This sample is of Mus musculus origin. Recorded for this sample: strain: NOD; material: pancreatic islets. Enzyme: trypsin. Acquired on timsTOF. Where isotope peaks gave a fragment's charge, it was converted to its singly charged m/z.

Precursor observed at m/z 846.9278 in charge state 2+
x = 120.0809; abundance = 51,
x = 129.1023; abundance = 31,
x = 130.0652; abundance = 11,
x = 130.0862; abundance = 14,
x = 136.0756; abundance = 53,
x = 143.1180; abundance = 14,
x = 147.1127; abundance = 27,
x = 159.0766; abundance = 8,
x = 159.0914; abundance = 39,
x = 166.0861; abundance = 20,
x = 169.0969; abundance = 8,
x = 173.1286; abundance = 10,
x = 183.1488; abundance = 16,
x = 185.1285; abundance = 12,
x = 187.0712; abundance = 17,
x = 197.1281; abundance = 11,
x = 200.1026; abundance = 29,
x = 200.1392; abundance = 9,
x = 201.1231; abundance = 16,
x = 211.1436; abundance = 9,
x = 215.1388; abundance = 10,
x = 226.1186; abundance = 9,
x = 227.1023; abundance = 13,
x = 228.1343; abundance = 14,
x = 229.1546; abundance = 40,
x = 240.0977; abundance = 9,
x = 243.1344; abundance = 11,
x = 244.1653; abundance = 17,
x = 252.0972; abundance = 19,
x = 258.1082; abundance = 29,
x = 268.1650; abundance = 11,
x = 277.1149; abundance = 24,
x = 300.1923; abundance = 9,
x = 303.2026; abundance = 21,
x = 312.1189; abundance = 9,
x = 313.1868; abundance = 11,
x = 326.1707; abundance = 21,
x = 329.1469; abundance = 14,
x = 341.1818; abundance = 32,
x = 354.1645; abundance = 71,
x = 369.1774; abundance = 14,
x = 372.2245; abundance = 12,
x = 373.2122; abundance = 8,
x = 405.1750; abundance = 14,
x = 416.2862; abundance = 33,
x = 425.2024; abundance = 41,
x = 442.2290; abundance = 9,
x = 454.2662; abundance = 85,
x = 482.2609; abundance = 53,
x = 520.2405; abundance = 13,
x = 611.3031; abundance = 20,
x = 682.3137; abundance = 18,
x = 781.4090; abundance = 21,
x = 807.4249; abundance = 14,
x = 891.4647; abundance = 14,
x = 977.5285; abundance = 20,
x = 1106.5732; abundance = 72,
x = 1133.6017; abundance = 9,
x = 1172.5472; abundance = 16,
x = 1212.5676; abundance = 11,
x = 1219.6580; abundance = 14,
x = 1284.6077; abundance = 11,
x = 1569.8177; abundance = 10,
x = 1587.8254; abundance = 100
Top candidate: ADM[+57.0215]VIEAVFEDLGVK
Posterior probability: 50%
Not ruled out: [+57.0215]-ADMVIEAVFEDLGVK, 10%
The doubt is over which residue is modified.
Observed mass: 1691.841 Da
Matched peaks (best match):
120.0809  imm(F)
129.1023  y1-H2O
130.0862  y1-NH3
147.1127  y1
159.0766  a2
187.0712  b2
229.1546  y2-NH3
303.2026  y3
416.2862  y4
807.4249  y7
977.5285  y9
1106.5732  y10
1219.6580  y11